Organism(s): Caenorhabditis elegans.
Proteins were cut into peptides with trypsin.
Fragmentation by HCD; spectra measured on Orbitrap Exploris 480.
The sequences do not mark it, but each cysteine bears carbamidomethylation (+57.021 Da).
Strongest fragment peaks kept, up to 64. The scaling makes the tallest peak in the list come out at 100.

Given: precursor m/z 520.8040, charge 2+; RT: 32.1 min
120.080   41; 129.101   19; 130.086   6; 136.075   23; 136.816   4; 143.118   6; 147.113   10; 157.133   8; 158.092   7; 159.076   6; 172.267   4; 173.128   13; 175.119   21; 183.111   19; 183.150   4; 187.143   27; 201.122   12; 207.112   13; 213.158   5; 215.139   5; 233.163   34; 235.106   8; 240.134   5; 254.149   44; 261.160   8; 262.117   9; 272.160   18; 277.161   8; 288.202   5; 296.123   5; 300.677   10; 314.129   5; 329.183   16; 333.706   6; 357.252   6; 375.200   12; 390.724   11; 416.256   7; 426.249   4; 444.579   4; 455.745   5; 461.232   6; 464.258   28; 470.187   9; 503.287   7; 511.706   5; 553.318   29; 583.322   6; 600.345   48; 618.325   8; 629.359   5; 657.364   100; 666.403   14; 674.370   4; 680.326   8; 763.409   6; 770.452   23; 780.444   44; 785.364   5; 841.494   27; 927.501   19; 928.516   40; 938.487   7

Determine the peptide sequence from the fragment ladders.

Precursor m/z 520.8040, charge 2+, neutral mass 1039.593 Da.

y ladder (C-terminus first), start = water + proton (19.018):
y1 175.119: +156.101 = R
y2 288.202: +113.083 = L/I
y3 416.256: +128.054 = Q
y4 553.318: +137.062 = H
y5 666.403: +113.085 = L/I
y6 780.444: +114.041 = N
y7 927.501: +147.057 = F
Interval from the last y ion to the full peptide (MH+): 113.10 = L/I

The b series goes from the N-terminus, and its starting value is a proton (1.007):
b2 261.160: +260.153 = a mass that would fit F + L/I
b3 375.200: +114.040 = N

The spectrum is assigned to IFNLHQIR, calculated mass 1039.593 Da. The ladders do not distinguish L from I.

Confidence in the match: 99%
Ion assignments:
120.080,imm(F)
158.092,y1-17
175.119,y1
233.163,a2
261.160,b2
277.161,y4^2
288.202,y2
333.706,y5^2
375.200,b3
390.724,y6^2
416.256,y3
455.745,y7-17^2
464.258,y7^2
553.318,y4
666.403,y5
763.409,y6-17
780.444,y6
927.501,y7